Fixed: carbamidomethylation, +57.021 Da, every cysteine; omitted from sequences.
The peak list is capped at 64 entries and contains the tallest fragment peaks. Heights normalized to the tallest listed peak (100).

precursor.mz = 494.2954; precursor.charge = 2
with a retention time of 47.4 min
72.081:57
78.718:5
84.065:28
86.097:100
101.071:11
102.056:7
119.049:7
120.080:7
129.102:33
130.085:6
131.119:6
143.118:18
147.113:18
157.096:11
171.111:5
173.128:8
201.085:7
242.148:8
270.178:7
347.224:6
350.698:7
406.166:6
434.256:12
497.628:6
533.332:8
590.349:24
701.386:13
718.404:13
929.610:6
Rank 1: VGIQGVSSIK - 99%
Calculated mass: 986.5760 Da; Precursor error: +0.2 ppm; Matched intensity: 79%; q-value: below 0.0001; Organism: Streptococcus pneumoniae; Residues the ladder does not order: V1-G2, S8-I9
Fragment matches:
- 72.081: immonium V
- 86.097: immonium L/I
- 101.071: immonium Q
- 129.102: a2
- 130.085: y1-NH3
- 143.118: int(GI-CO)
- 147.113: y1
- 157.096: b2
- 171.111: int(GI)
- 242.148: int(IQ)
- 270.178: b3
- 347.224: y3
- 350.698: y7-H2O²⁺
- 434.256: y4
- 533.332: y5
- 590.349: y6
- 701.386: y7-NH3
- 718.404: y7

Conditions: The specimen is from Streptococcus pneumoniae TIGR4. Recorded for this sample: strain: TIGR4; material: purified 70S ribosome; genotype: wild type; extract: in-gel trypsin digest, three gel slices. The protein sample was treated with trypsin for digestion. Instrument used: Q Exactive HF.